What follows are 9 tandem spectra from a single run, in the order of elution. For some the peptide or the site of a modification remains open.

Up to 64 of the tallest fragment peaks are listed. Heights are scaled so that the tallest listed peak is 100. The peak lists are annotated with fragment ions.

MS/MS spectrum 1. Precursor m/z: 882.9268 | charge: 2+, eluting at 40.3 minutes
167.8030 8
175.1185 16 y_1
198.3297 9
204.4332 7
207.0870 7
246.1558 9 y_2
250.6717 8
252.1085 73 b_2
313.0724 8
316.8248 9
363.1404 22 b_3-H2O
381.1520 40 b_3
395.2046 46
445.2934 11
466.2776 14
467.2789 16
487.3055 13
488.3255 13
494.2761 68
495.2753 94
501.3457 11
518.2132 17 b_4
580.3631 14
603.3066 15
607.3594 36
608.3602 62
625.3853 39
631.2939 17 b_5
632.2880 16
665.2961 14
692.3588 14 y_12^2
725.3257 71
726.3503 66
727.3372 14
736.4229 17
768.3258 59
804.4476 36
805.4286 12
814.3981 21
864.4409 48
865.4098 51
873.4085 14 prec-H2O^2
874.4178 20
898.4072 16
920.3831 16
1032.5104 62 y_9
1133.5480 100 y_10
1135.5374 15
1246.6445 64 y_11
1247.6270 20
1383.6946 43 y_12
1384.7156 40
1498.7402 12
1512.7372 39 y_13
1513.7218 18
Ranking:
1. HNEHLTSTNNELQAR picked at isotope +1: very high
Modifications: none
Matched intensity: 33%
Cleavages seen: 7 of 14
Neutral mass: 1763.839 Da (M+1 peak)

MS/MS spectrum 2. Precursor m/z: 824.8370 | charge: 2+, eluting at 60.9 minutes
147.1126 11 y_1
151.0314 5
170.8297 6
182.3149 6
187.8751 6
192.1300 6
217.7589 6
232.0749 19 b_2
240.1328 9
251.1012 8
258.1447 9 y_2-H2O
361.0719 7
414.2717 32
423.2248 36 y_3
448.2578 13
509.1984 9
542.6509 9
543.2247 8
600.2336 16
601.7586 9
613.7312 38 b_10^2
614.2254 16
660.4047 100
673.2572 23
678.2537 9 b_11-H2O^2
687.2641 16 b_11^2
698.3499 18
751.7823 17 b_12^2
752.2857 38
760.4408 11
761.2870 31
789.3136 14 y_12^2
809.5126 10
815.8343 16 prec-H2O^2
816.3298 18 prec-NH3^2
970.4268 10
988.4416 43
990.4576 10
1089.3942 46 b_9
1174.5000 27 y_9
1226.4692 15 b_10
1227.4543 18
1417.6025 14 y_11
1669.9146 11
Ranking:
1. AC[+57.0215]NESQFTEHFEK with a sodium ion in place of a proton (+21.982 Da) (unlocalised): high
Neutral mass: 1647.659 Da

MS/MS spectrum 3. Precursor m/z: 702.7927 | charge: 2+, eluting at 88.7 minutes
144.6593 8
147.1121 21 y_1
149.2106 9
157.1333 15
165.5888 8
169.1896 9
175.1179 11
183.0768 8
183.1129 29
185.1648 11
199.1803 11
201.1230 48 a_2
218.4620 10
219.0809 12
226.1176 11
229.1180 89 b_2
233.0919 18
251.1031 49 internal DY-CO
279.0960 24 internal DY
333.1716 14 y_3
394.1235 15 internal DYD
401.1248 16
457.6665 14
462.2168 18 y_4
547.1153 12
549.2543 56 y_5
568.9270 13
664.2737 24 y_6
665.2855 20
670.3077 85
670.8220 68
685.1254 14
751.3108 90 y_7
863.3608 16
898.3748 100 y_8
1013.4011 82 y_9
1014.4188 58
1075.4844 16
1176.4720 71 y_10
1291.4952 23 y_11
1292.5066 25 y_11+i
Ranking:
1. LDYDFSN[+0.9840]SEADK: very high
Modifications: deamidation on N7
Matched intensity: 60%
Cleavages seen: 10 of 11
Neutral mass: 1403.571 Da

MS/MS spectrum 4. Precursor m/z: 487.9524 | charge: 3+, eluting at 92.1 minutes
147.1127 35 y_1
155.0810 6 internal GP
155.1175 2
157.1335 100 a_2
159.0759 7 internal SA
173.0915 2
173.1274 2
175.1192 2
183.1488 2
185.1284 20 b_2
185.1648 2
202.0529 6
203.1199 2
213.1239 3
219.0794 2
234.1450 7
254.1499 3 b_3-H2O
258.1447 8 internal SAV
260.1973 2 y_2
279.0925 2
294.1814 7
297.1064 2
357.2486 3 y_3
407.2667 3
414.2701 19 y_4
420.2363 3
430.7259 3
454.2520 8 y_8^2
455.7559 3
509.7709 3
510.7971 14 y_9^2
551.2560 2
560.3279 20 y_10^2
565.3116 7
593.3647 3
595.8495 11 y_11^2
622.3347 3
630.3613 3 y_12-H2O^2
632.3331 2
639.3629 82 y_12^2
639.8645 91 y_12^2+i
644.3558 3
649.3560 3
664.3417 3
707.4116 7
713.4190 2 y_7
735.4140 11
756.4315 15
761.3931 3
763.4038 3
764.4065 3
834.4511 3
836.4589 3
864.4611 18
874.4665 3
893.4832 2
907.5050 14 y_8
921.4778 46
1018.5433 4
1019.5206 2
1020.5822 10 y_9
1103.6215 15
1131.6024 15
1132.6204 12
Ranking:
1. AISAVIH[+57.0215]GLEGPIK: moderate
2. AISAVIHGLE[+57.0215]GPIK: very low
Neutral mass: 1460.835 Da

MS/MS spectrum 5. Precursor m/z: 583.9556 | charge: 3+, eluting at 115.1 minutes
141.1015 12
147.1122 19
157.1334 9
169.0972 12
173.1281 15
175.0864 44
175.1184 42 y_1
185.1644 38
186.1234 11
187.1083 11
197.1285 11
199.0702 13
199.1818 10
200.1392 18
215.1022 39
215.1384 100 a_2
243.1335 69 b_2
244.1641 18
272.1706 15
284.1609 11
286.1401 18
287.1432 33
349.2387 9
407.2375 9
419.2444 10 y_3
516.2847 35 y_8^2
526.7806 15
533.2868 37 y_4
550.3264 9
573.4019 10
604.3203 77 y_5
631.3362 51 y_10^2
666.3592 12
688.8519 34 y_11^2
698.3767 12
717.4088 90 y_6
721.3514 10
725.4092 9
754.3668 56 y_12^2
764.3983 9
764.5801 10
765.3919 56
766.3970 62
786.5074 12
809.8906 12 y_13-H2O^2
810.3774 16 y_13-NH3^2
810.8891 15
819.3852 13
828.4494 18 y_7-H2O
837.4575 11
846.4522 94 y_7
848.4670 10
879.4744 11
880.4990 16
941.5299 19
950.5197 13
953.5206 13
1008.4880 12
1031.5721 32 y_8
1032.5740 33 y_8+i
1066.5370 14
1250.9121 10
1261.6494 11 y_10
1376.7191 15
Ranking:
1. IEMDTEK[+57.0215]ELANLMR: high
Modifications: carbamidomethylation on K7
Matched intensity: 51%
Cleavages seen: 10 of 13
Neutral mass: 1748.845 Da

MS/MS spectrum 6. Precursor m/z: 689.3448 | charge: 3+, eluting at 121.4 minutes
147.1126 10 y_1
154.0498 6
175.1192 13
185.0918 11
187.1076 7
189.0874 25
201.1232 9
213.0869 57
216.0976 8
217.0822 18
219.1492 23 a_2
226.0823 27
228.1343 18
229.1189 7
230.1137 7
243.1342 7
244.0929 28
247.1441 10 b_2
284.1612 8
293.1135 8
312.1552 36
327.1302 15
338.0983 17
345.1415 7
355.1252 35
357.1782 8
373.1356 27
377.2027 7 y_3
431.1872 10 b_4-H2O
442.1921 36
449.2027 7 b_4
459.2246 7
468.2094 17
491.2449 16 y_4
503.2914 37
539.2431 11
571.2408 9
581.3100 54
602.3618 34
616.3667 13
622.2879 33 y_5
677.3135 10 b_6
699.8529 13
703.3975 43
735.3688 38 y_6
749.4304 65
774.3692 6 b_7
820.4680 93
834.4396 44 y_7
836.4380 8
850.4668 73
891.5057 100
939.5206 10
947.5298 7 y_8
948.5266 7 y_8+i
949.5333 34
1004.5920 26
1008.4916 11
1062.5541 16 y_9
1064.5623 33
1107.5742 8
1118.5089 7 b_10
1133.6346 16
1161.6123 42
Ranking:
1. VFDSVEPTQDIVIMNTEK picked at isotope +1: very high
Modifications: none
Matched intensity: 17%
Cleavages seen: 12 of 17
Neutral mass: 2065.013 Da (M+1 peak)

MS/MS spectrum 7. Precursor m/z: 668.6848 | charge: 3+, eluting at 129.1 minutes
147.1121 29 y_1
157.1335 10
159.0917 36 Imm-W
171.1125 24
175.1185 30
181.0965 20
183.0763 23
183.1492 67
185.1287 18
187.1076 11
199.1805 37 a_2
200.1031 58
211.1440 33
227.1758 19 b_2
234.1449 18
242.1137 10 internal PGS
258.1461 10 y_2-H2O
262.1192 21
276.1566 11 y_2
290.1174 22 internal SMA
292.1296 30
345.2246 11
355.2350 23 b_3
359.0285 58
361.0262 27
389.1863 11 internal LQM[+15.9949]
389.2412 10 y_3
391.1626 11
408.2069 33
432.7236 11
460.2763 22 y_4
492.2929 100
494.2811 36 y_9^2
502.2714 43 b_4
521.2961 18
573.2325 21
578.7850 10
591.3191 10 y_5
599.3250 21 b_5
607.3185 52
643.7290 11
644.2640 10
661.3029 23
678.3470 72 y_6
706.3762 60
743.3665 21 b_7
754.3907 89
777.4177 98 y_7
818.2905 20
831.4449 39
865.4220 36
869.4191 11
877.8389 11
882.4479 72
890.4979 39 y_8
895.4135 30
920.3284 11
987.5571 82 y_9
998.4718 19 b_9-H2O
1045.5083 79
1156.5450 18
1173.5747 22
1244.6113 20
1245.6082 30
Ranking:
1. LLQM[+15.9949]PGSWSPLVSMAIEK picked at isotope +1: very high
Modifications: oxidation on M4
Matched intensity: 34%
Cleavages seen: 14 of 17
Neutral mass: 2003.033 Da (M+1 peak)

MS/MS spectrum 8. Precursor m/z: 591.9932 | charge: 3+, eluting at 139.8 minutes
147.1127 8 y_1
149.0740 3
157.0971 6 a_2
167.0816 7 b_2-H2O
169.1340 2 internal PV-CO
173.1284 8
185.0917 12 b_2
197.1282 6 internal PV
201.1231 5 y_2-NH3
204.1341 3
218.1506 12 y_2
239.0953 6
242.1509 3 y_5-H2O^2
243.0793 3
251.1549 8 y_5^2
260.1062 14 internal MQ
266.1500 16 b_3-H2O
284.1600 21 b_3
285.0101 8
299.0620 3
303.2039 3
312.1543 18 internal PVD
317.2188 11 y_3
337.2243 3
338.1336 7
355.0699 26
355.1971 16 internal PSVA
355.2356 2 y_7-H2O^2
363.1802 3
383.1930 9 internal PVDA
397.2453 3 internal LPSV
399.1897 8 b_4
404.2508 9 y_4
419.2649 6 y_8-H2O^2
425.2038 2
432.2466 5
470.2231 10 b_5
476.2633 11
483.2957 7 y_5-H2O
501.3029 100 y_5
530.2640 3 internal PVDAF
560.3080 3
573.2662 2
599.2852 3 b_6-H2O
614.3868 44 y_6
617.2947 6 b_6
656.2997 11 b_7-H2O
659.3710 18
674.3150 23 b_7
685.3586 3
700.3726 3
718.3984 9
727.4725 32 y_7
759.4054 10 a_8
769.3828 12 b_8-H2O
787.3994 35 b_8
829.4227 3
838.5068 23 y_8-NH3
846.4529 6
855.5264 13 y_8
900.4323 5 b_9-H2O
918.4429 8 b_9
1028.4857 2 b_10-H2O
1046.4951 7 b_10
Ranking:
1. SPVDAFGLMQLLPSVAK picked at isotope +1: very high
Modifications: none
Matched intensity: 80%
Cleavages seen: 15 of 16
Neutral mass: 1772.958 Da (M+1 peak)

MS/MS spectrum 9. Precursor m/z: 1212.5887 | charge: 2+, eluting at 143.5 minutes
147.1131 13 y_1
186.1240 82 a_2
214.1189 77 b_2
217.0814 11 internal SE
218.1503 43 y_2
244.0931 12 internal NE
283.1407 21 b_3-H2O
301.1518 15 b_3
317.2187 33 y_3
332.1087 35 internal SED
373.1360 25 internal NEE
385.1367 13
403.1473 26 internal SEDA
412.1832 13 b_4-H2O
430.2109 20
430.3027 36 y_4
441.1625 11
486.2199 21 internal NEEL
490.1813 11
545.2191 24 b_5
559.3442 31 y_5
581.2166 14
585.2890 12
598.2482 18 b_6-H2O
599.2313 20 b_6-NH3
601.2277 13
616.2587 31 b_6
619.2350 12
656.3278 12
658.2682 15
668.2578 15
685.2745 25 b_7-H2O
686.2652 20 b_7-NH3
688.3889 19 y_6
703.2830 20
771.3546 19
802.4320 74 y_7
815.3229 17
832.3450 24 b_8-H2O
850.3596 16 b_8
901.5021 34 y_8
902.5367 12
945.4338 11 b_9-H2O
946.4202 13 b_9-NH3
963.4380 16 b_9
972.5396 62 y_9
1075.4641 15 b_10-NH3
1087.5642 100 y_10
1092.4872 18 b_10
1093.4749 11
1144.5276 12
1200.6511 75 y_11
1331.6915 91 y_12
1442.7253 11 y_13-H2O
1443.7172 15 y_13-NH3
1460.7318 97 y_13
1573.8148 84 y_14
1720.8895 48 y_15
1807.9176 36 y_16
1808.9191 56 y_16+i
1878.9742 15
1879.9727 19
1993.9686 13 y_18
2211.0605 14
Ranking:
1. NVSEDASFLEMLDAVNEELVAK picked at isotope +1: very high
Modifications: none
Matched intensity: 85%
Cleavages seen: 20 of 21
Neutral mass: 2423.163 Da (M+1 peak)

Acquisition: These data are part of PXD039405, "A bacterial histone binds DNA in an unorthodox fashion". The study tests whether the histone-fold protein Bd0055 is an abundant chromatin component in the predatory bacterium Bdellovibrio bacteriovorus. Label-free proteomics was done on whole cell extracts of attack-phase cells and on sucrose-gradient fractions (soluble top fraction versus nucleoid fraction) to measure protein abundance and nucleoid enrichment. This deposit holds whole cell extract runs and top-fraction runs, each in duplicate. Digestion enzyme: trypsin. Fragmentation by HCD.